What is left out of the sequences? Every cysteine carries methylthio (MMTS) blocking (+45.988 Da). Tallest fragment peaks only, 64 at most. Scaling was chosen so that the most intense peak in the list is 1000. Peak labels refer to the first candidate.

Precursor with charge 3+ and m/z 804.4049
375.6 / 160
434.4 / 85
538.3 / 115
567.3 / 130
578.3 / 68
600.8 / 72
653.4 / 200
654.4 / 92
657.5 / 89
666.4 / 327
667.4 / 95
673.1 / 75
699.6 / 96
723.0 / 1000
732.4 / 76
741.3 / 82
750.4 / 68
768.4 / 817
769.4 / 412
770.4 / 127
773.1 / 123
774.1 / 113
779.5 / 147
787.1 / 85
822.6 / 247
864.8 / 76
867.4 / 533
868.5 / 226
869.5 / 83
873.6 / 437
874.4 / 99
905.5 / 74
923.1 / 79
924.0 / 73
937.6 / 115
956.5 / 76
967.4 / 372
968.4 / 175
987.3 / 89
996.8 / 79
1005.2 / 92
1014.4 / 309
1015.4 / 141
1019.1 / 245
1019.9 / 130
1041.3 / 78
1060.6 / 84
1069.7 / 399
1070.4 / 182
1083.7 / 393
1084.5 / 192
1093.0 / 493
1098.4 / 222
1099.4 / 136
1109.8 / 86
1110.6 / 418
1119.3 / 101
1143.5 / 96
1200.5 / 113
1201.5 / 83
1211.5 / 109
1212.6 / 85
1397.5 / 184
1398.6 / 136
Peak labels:
mz,ion
538.3,y4
653.4,y5
768.4,y6
867.4,y7
434.4,y7++
1014.4,y8
1143.5,y9
1200.5,y10
600.8,y10++
657.5,y11++
723.0,y12++
873.6,y15++
923.1,y16++
987.3,y17++
1093.0,y19++
567.3,b6
666.4,b7
967.4,b10
1098.4,b11
1211.5,b12
699.6,b14++
773.1,b15++
822.6,b16++
937.6,b18++
1019.1,b19++
1069.7,b20++
1119.3,b21++
750.4,y6-H2O
1083.7,y19-H2O++
1060.6,b20-H2O++
779.5,y13++ or b8-H2O
654.4,y5 iso1
667.4,b7 iso1
769.4,y6 iso1
868.5,y7 iso1
968.4,b10 iso1
1015.4,y8 iso1
1099.4,b11 iso1
1201.5,y10 iso1
1212.6,b12 iso1
Proposed sequence: AGVPLEVMGLMLGEFVDDYTVR
Confidence: almost certain, 99%
Modifications: none; Chemical formula: C108H171N25O33S2; Calculated monoisotopic mass: 2410.1913 Da; Explained intensity: 76%

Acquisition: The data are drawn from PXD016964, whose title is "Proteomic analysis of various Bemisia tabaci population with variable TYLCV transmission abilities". Biological source: Bemisia tabaci. The sample: material: whole adult insects; medium: cotton seedlings. enzyme=trypsin. What were the spectra measured on? LTQ Orbitrap Velos. Fragment masses are of low resolution, good to about 0.5 m/z.